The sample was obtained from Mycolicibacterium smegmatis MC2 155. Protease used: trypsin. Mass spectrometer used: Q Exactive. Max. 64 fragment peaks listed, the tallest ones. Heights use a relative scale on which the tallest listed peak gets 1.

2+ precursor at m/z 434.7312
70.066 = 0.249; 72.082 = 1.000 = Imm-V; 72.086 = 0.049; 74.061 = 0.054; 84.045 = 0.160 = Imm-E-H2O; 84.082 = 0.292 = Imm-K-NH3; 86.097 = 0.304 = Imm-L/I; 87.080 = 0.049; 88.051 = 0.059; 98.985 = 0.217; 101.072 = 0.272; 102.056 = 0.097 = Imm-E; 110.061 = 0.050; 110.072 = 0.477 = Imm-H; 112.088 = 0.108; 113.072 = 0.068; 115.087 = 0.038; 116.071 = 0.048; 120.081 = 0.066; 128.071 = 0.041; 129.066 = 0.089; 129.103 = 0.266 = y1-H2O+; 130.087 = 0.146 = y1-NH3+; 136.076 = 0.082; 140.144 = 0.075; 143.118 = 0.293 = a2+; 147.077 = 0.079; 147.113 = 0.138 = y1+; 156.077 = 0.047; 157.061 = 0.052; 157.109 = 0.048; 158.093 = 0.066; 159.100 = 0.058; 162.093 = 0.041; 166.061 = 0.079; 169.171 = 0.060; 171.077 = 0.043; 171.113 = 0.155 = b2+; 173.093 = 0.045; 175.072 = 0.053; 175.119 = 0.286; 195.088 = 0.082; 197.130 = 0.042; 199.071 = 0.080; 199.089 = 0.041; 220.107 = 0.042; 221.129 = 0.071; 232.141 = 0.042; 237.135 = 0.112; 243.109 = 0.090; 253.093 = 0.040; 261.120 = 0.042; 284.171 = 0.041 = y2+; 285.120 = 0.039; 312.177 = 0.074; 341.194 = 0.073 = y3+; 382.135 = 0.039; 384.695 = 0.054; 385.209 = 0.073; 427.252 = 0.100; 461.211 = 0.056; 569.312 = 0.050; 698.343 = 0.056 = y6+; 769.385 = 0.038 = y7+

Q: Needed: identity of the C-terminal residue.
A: Lysine (K).

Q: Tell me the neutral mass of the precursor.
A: The calculation (m/z − 1.00728) × 2 returns 867.448 Da.

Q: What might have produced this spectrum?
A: VAELDGHK
Estimated probability: 0.99

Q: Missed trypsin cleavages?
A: None.

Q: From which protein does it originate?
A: Delta(24)-sterol reductase (MSMEG_6283, A0R5R4), residues 413 to 420.